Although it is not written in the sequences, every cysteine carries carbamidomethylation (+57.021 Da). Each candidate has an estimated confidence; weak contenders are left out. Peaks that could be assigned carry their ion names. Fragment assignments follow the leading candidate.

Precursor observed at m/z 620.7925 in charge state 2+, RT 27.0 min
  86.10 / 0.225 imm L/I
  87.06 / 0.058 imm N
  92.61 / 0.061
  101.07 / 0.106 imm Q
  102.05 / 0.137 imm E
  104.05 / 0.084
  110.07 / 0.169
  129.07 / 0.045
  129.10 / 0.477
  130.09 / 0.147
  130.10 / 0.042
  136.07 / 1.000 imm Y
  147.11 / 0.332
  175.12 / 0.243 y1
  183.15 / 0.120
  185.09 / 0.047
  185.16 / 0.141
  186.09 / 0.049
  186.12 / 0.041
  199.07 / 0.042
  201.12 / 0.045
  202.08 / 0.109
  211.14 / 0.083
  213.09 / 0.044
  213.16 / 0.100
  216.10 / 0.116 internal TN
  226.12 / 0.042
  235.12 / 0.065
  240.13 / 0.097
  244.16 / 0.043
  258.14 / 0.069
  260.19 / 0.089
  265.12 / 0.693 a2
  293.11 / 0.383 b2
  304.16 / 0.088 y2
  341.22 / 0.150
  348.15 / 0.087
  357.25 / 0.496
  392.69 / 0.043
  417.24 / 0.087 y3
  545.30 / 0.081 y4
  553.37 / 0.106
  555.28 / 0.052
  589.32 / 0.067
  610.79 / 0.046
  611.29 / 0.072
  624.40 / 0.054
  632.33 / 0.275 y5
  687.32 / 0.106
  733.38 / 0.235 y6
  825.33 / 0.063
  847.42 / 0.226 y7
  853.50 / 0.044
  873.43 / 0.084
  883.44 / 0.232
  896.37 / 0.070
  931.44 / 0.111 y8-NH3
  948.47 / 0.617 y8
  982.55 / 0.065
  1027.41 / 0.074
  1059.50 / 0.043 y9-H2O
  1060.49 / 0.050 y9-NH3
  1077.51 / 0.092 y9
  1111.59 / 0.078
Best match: YETNTSQLER - 99%
Modifications: none
Formula: C51H81N15O21
Calculated mass: 1239.5731 Da
Share of listed intensity explained: 52%
Cleavages seen: 9 of 9
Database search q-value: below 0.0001
From protein: 1-phosphatidylinositol 4,5-bisphosphate phosphodiesterase (PLCB3, A0A671Z1H4)
Protein positions: 289-298
Taxon: Sparus aurata
Neutral mass: 1239.570 Da
Order taken from the database: none
Probable second peptide in the scan: KEETQAPVPLK (2+), giving y1 147.11, b2 258.14, y2 260.19, y3 357.25, y5 553.37, y6 624.40, b6 687.32, y8 853.50, b8 883.44, y9 982.55, y10 1111.59

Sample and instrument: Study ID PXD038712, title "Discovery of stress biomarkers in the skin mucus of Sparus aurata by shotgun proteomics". Organism: Sparus aurata. Digested with trypsin. The data come from Q Exactive.